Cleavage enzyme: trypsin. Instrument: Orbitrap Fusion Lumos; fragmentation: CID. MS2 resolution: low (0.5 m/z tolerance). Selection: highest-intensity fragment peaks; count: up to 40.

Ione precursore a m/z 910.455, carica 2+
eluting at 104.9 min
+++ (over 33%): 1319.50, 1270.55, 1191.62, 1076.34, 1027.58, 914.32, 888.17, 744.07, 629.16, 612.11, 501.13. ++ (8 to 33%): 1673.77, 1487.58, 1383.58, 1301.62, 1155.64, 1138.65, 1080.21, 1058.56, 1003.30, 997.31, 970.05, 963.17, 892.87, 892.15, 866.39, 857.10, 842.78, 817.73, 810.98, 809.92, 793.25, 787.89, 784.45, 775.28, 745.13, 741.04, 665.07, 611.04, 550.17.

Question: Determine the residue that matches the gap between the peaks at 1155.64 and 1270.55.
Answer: Spacing 114.91 -> aspartate (D), residue mass 115.03.

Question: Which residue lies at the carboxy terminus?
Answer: Lysine (K).

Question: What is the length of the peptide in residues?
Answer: Residue count: 16.

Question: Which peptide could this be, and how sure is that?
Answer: FSAMLDQLGIDQPAWK
Match confidence: 99%

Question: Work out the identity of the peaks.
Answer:
  501.13 y4
  744.07 y6
  1319.50 b12
  914.32 y8
  1270.55 y11
  629.16 y5
  1027.58 y9
  1191.62 b11
  1076.34 b10
  888.17 b8-18
  793.25 b7
  857.10 y7
  1673.77 b15
  775.28 b7-18
  1383.58 y12
  963.17 b9
  1155.64 y10
  1487.58 b14
  1058.56 b10-18
  665.07 b6
  1301.62 b12-18
  745.13 y6 M+1
  550.17 b5
  784.45 y14-18^2+

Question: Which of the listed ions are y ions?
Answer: y4, y5, y6, y7, y8, y9, y10, y11 and y12.